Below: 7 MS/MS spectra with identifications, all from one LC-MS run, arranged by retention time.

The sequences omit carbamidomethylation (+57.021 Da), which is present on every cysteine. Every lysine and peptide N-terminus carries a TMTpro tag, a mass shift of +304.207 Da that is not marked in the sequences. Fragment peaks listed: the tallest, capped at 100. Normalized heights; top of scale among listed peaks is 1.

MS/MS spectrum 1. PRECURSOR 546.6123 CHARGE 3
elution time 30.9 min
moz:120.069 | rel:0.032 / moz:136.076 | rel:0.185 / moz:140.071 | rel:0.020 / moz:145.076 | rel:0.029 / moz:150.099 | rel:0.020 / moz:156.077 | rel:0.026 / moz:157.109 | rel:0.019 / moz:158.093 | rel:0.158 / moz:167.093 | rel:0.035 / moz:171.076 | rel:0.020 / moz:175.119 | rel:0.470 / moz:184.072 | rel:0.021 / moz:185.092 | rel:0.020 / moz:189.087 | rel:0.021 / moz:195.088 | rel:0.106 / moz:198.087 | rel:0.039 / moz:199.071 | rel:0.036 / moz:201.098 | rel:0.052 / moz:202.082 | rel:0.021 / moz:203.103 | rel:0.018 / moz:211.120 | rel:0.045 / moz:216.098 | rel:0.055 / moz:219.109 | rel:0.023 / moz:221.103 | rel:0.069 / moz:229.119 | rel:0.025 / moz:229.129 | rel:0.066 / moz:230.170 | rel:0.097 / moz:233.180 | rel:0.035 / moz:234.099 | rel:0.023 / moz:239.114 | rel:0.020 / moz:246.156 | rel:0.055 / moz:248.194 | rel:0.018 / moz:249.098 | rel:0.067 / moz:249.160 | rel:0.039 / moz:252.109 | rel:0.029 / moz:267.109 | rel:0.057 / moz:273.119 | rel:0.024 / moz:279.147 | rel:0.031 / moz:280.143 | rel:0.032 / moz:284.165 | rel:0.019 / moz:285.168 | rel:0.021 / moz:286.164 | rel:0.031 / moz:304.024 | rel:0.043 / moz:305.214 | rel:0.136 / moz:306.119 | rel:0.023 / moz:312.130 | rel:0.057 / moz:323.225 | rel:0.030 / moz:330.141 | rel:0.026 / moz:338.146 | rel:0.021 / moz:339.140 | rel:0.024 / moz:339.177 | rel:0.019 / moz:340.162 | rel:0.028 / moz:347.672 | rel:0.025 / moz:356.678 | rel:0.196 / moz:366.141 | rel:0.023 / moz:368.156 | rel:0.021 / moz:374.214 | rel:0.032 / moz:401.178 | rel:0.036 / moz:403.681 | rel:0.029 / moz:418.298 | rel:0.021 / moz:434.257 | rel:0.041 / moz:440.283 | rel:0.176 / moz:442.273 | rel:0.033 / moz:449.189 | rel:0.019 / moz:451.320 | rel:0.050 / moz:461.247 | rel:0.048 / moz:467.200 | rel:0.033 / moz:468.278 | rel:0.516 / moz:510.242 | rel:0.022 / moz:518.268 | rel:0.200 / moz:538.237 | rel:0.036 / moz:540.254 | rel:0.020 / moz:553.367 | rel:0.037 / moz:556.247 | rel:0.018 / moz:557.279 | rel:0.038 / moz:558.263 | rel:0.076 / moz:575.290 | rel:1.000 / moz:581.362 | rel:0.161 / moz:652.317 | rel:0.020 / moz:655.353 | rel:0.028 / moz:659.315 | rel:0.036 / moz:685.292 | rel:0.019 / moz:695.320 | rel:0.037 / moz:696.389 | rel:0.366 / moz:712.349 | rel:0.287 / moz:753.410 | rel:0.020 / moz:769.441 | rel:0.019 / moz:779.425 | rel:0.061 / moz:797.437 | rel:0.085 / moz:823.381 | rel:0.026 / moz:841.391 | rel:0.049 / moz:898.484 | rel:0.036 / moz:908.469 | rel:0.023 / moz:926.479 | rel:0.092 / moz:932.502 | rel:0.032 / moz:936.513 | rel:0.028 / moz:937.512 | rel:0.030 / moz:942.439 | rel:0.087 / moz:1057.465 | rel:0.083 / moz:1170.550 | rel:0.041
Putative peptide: YIDTEHGGSQAR 0.99
Modified residues: only the fixed ones; Protein match: Protein transport protein SEC23 (Sec23a, F7F6X6)
Identified fragments: 575.290 y_6 | 468.278 b_1 | 175.119 y_1 | 696.389 b_3 | 712.349 y_7 | 518.268 y_5 | 356.678 y_7++ | 136.076 imm Y | 440.283 a_1 | 581.362 b_2 | 158.093 y_1-NH3 | 305.214 intact tag | 195.088 internal-HG | 926.479 b_5 | 942.439 y_9 | 797.437 b_4 | 1057.465 y_10 | 558.263 y_6-NH3 | 249.098 internal-EH-H2O | 229.129 y_2-NH3 | 779.425 b_4-H2O | 267.109 internal-EH | 216.098 internal-SQ | 246.156 y_2 | 841.391 y_8 | 461.247 y_4 | 1170.550 y_11 | 198.087 internal-SQ-H2O | 557.279 y_6-H2O | 695.320 y_7-NH3 | 553.367 a_2 | 898.484 a_5 | 167.093 internal-HG-CO | 374.214 y_3 | 252.109 internal-HGG | 823.381 y_8-H2O | 330.141 internal-GGSQ | 347.672 y_7-H2O++ | 229.119 internal-ID | 273.119 internal-GSQ | 339.140 internal-HGGS | 908.469 b_5-H2O | 184.072 internal-GGS-H2O | 202.082 internal-GGS | 368.156 internal-TEH | 239.114 internal-EH-CO | 157.109 y_1-H2O | 769.441 a_4

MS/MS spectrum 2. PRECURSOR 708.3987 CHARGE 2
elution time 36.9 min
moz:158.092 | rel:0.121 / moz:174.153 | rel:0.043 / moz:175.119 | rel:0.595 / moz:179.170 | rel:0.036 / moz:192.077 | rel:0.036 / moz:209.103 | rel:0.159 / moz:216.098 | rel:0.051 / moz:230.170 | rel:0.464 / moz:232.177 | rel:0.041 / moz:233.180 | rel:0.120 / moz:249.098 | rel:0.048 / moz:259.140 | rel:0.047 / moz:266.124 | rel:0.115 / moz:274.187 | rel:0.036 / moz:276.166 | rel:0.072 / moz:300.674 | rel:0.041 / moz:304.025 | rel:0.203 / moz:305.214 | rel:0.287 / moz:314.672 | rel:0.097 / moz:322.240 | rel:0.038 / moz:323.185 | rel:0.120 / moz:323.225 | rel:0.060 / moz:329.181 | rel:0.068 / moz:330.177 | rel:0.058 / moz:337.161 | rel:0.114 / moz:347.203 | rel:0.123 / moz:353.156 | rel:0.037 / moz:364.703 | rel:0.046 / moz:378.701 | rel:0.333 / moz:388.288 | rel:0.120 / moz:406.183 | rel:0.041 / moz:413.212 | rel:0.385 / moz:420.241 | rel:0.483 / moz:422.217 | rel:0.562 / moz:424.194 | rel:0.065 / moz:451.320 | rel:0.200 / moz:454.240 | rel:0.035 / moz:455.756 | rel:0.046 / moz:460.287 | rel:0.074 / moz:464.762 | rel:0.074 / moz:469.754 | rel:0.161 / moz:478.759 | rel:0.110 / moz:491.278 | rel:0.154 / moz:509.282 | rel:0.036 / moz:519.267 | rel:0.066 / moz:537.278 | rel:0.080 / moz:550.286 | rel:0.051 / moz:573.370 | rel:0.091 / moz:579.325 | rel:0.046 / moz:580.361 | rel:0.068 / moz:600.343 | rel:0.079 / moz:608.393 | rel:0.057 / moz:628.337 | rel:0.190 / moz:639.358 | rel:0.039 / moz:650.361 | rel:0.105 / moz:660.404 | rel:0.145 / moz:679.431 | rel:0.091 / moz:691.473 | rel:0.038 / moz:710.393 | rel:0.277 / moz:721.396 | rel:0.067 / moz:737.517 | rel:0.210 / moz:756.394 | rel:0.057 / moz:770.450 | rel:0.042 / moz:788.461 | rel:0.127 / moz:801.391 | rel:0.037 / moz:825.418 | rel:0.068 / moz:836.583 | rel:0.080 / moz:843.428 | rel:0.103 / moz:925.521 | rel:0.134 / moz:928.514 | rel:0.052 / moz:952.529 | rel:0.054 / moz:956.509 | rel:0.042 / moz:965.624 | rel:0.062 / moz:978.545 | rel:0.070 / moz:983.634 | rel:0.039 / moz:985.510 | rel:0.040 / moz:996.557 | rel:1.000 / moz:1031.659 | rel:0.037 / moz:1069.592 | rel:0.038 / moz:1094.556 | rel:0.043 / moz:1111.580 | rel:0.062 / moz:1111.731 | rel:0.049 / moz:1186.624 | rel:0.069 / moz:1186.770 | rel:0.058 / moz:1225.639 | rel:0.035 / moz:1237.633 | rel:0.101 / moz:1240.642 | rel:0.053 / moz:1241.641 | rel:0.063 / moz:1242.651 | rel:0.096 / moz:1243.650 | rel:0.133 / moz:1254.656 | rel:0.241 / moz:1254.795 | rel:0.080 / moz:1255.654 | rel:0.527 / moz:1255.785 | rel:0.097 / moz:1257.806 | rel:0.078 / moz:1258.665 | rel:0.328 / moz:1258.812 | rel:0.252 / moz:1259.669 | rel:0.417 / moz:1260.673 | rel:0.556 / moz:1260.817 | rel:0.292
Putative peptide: DAHQSLLATR 0.99
Modified residues: only the fixed ones; Protein match: Pyruvate carboxylase, mitochondrial (Pc, P52873)
Identified fragments: 996.557 y_9 | 175.119 y_1 | 422.217 b_5++ | 420.241 b_1 | 413.212 b_5-H2O++ | 305.214 intact tag | 628.337 b_3 | 469.754 b_6-H2O++ | 491.278 b_2 | 660.404 y_6 | 925.521 y_8 | 788.461 y_7 | 347.203 y_3 | 158.092 y_1-NH3 | 337.161 internal-AHQ | 478.759 b_6++ | 843.428 b_5 | 573.370 y_5 | 600.343 a_3 | 460.287 y_4 | 276.166 y_2 | 978.545 y_9-H2O | 825.418 b_5-H2O | 329.181 internal-QSL | 424.194 internal-AHQS | 330.177 y_3-NH3 | 756.394 b_4 | 928.514 a_6 | 259.140 y_2-NH3 | 770.450 y_7-H2O | 956.509 b_6 | 1069.592 b_7 | 353.156 internal-HQS

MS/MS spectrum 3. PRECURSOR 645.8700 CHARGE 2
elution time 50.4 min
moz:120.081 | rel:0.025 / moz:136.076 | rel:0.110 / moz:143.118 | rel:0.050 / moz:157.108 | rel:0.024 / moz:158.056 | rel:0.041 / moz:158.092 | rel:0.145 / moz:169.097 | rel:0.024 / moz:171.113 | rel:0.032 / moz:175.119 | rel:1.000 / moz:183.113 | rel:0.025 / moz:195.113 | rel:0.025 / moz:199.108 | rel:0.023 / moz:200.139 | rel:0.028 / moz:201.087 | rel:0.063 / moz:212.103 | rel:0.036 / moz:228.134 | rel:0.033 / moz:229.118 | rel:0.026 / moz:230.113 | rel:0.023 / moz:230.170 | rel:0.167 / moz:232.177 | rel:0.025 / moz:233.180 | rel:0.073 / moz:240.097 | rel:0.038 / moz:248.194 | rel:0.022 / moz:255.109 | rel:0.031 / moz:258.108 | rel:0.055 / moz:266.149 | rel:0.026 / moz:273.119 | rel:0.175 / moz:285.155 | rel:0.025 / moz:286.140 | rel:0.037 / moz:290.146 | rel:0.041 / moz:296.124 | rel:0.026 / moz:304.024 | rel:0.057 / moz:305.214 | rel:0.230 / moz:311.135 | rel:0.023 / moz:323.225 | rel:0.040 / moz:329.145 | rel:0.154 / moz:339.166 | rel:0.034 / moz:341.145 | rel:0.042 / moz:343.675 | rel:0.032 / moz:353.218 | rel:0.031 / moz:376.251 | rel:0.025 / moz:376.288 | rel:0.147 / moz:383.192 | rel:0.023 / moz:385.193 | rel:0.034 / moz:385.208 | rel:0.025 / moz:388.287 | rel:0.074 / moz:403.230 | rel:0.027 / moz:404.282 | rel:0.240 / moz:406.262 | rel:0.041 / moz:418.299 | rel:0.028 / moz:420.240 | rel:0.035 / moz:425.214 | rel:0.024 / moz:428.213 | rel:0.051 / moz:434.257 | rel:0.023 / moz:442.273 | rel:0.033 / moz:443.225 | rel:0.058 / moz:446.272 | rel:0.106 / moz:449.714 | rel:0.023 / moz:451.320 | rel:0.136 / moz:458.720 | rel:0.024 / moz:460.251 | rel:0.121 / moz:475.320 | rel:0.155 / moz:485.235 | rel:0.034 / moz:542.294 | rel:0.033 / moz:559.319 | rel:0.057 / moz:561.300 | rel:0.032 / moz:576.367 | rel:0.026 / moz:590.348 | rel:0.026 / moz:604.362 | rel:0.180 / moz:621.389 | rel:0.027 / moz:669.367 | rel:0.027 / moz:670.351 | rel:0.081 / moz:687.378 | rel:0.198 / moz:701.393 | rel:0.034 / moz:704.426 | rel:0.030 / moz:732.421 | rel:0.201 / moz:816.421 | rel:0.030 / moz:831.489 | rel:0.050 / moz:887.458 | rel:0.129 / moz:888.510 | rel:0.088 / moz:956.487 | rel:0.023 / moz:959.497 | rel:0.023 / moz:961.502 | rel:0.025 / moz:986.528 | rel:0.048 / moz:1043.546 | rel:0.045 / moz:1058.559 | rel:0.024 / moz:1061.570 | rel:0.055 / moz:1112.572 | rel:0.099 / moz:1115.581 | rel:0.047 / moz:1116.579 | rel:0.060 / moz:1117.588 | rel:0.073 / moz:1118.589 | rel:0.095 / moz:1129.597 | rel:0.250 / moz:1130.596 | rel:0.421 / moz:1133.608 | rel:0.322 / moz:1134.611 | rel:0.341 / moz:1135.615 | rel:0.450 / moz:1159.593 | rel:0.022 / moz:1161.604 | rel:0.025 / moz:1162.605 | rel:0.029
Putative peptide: VAEQVGIDR 0.99
Modified residues: only the fixed ones; Protein match: Phosphatidylinositol-binding clathrin assembly protein (Picalm, O55012)
Identified fragments: 175.119 y_1 | 404.282 b_1 | 305.214 intact tag | 732.421 b_4 | 687.378 y_6 | 604.362 b_3 | 273.119 y_2-NH3 | 475.320 b_2 | 329.145 internal-AEQ | 376.288 a_1 | 158.092 y_1-NH3 | 887.458 y_8 | 460.251 y_4 | 888.510 b_6 | 670.351 y_6-NH3 | 443.225 y_4-NH3 | 559.319 y_5 | 428.213 internal-AEQV | 831.489 b_5 | 290.146 y_2 | 286.140 internal-GID | 542.294 y_5-NH3 | 704.426 a_4 | 816.421 y_7 | 669.367 y_6-H2O | 403.230 y_3 | 576.367 a_3 | 285.155 internal-QVG | 385.208 internal-VGID | 157.108 y_1-H2O | 311.135 internal-AEQ-H2O

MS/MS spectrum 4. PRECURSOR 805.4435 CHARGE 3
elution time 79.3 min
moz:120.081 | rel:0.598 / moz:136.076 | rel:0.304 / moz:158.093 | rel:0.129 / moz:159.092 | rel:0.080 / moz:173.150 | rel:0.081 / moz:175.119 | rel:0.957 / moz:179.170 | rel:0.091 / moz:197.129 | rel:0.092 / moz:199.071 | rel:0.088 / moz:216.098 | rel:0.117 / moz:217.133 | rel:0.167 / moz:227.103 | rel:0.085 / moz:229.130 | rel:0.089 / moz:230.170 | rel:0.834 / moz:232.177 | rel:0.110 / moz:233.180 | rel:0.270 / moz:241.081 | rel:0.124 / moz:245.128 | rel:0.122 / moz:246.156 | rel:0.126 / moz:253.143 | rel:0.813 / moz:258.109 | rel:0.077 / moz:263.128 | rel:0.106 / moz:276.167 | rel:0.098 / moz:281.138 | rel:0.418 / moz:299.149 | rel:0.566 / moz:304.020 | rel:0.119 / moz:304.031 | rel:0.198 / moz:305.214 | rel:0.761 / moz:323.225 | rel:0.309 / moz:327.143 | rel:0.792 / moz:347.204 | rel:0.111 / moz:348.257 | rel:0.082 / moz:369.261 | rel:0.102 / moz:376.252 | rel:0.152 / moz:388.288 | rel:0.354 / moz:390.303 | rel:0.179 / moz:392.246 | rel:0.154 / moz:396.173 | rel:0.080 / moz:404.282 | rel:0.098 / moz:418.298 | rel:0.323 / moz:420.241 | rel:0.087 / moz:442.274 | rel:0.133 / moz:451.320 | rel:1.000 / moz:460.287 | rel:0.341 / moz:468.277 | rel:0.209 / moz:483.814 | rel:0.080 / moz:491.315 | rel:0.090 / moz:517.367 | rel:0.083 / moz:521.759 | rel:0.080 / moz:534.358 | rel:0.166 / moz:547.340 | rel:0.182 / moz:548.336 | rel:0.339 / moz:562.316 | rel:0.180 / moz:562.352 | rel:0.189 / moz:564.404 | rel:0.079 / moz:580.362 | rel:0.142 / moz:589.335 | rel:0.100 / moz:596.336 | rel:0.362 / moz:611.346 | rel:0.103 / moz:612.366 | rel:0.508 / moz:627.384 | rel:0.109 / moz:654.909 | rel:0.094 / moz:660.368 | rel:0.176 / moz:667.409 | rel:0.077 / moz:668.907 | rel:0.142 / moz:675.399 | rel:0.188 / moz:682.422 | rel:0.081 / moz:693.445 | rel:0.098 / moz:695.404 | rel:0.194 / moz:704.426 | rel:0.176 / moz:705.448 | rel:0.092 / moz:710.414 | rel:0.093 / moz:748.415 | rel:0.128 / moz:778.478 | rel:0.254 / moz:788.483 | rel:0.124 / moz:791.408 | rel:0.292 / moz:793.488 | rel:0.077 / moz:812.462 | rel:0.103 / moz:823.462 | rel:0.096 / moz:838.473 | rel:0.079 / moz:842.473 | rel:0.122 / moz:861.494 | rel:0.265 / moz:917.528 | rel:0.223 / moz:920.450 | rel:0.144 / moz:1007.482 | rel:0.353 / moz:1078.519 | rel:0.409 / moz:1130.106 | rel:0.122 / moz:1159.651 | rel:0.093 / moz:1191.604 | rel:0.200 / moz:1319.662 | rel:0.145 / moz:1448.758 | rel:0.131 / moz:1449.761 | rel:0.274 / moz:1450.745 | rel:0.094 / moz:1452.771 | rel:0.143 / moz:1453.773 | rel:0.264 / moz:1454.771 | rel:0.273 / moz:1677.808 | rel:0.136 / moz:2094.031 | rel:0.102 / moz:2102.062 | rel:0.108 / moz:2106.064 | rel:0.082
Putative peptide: KTQEQLASEMAELTAR 0.99
Modified residues: only the fixed ones; Protein match: Moesin (Msn, O35763)
Identified fragments: 175.119 y_1 | 305.214 intact tag | 612.366 b_5++ | 1078.519 y_10 | 1007.482 y_9 | 460.287 y_4 | 548.336 b_4++ | 791.408 y_7 | 1191.604 y_11 | 660.368 y_6 | 704.426 b_7++ | 1319.662 y_12 | 920.450 y_8 | 668.907 b_6++ | 1677.808 y_15 | 442.274 y_4-H2O | 158.093 y_1-NH3 | 246.156 y_2 | 347.204 y_3 | 812.462 b_9++ | 369.261 b_1++ | 589.335 y_5 | 229.130 y_2-NH3 | 483.814 b_3++

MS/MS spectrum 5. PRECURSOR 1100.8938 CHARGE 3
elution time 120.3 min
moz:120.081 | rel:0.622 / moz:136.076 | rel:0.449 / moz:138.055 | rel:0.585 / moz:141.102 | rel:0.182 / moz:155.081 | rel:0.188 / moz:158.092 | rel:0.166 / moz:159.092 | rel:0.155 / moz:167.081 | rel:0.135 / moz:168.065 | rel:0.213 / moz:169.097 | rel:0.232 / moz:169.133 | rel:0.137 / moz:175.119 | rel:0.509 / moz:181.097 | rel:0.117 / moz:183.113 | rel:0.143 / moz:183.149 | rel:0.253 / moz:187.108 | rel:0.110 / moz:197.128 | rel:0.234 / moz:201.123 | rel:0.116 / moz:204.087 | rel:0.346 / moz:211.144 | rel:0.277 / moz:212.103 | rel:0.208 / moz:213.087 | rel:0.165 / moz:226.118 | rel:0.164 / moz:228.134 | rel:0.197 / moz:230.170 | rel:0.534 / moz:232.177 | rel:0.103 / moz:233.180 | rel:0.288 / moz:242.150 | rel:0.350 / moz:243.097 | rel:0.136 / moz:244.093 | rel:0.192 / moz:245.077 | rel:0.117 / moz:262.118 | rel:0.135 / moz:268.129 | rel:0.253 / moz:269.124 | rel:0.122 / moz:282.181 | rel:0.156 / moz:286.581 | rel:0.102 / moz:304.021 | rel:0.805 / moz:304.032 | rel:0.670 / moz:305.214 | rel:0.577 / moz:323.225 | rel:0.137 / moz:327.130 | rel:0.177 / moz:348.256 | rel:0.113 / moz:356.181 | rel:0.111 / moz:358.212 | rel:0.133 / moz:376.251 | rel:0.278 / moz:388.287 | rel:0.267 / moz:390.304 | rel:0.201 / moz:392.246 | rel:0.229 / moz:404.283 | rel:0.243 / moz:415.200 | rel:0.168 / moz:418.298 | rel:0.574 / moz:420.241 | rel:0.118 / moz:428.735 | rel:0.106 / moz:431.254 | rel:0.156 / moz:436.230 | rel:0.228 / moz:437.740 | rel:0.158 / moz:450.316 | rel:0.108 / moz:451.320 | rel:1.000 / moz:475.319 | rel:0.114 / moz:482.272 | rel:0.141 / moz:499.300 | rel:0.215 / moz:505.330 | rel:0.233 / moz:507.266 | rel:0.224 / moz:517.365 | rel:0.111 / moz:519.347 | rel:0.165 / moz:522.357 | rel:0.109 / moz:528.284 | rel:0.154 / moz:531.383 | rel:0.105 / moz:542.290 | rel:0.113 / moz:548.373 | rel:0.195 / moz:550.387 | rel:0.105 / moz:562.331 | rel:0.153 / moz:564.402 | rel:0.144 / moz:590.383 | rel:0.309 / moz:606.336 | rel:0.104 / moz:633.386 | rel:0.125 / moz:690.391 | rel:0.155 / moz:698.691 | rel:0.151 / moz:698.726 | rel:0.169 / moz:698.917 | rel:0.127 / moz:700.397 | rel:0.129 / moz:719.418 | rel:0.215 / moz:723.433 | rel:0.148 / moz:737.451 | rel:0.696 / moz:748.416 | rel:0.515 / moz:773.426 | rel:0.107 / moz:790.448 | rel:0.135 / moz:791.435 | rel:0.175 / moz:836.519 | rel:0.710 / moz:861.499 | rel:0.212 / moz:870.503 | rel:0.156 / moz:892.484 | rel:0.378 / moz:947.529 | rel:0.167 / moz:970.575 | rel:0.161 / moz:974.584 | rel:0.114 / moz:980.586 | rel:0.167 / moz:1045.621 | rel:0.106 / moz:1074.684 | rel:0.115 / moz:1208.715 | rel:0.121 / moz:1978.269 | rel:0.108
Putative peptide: ITAFVPNDGCLNFIEENDEVLVAGFGR 0.90
Modified residues: only the fixed ones
Identified fragments: 836.519 b_5 | 737.451 b_4 | 120.081 imm F | 305.214 intact tag | 418.298 b_1 | 175.119 y_1 | 590.383 b_3 | 436.230 y_4 | 507.266 y_5 | 719.418 y_7 | 390.304 a_1 | 228.134 internal-VAG | 327.130 internal-PND | 947.529 y_9 | 158.092 y_1-NH3 | 519.347 b_2 | 262.118 internal-GFG | 606.336 y_6

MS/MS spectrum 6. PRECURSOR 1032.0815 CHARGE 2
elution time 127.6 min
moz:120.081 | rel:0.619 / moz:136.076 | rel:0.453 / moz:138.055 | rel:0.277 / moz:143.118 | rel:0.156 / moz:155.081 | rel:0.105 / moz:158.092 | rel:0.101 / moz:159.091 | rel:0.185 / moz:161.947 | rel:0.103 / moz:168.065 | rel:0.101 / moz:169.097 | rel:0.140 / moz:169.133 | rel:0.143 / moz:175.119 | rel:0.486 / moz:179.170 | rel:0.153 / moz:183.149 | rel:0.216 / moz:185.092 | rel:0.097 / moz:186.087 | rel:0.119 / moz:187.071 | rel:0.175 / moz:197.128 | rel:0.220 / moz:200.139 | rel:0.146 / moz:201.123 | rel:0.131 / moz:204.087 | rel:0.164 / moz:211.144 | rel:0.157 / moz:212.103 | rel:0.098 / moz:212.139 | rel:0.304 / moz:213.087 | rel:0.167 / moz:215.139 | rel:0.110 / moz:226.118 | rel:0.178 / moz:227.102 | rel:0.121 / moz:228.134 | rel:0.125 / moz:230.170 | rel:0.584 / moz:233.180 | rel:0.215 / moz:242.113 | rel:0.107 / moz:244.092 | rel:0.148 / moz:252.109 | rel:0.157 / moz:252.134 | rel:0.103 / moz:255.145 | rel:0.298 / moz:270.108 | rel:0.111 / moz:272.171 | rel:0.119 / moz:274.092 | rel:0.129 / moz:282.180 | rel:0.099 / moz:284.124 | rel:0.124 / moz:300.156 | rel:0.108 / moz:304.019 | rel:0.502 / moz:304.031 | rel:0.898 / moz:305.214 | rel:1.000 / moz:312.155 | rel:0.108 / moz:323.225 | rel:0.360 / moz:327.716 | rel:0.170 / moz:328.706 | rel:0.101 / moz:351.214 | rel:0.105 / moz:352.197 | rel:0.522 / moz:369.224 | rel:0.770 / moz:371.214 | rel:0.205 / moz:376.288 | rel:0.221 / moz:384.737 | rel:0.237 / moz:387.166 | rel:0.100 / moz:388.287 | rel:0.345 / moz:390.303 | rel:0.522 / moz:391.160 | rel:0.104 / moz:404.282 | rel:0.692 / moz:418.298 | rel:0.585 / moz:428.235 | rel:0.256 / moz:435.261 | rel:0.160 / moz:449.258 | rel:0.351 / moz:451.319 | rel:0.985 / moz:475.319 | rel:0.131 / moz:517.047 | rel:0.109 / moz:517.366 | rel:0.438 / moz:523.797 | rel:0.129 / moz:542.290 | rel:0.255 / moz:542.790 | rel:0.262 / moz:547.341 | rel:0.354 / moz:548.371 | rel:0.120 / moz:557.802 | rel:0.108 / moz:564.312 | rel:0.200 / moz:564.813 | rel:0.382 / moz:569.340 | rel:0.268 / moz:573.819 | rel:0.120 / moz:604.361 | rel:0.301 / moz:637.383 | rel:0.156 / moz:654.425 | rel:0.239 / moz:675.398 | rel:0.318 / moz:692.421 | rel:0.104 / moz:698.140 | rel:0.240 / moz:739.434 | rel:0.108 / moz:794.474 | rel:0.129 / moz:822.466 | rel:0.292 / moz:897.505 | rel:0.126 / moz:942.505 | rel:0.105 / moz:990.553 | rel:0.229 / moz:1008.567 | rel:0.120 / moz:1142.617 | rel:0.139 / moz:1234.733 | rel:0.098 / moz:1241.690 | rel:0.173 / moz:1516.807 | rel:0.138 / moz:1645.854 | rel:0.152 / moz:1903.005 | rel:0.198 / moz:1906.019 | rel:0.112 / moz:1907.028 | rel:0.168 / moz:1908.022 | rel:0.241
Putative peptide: LEQFVSILMESIPPR 0.99
Modified residues: only the fixed ones; Protein match: Purine nucleoside phosphorylase (Pnp, P85973)
Identified fragments: 305.214 intact tag | 369.224 y_3 | 120.081 imm F | 418.298 b_1 | 390.303 a_1 | 352.197 y_3-NH3 | 175.119 y_1 | 547.341 b_2 | 675.398 b_3 | 255.145 y_2-NH3 | 822.466 b_4 | 569.340 y_5 | 990.553 b_6-H2O | 1241.690 y_11 | 1645.854 y_14 | 1142.617 y_10 | 1516.807 y_13 | 794.474 a_4 | 1008.567 b_6 | 272.171 y_2 | 942.505 y_8 | 351.214 y_3-H2O | 158.092 y_1-NH3 | 1234.733 b_8

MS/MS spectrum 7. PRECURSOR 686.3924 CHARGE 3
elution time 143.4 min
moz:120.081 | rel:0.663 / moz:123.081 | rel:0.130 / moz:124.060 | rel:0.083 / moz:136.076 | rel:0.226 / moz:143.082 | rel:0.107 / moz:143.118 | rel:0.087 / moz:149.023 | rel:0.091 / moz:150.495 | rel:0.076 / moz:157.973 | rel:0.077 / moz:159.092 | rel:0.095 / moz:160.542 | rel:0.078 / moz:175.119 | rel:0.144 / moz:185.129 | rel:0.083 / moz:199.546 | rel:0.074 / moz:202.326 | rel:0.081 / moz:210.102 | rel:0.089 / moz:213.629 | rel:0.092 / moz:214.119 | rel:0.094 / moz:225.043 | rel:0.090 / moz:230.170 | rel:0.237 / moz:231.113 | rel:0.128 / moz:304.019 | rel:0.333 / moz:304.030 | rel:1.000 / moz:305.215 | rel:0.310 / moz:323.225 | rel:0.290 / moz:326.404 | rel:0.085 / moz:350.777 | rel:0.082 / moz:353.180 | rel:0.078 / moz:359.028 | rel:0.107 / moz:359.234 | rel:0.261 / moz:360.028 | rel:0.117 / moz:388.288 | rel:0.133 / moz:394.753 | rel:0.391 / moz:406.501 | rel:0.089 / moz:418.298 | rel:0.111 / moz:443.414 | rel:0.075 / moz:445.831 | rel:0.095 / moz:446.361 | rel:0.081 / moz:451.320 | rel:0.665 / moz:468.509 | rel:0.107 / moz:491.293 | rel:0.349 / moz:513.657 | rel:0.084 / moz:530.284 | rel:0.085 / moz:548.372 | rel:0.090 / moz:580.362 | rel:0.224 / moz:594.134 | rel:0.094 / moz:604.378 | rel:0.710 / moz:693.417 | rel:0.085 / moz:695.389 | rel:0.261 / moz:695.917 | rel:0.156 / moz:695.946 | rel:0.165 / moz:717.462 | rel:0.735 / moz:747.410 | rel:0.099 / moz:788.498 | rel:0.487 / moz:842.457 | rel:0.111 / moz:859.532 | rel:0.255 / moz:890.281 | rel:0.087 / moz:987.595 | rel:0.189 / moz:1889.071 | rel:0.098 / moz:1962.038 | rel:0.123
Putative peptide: WLLAAAGVEFDEK 0.99
Modified residues: only the fixed ones
Identified fragments: 717.462 b_3 | 604.378 b_2 | 451.320 y_1 | 120.081 imm F | 788.498 b_4 | 491.293 b_1 | 305.215 intact tag | 695.389 y_3 | 859.532 b_5 | 580.362 y_2 | 987.595 b_7 | 842.457 y_4 | 143.082 internal-AA | 159.092 imm W | 214.119 internal-AAA | 185.129 internal-LA

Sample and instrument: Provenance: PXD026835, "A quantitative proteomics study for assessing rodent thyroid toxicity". The sample analysed here came from Rattus norvegicus. Conditions of this sample: strain: Wistar (RjHan:WI), male; material: liver; fraction: 2. The digestion used trypsin. These are HCD spectra acquired on Q Exactive HF.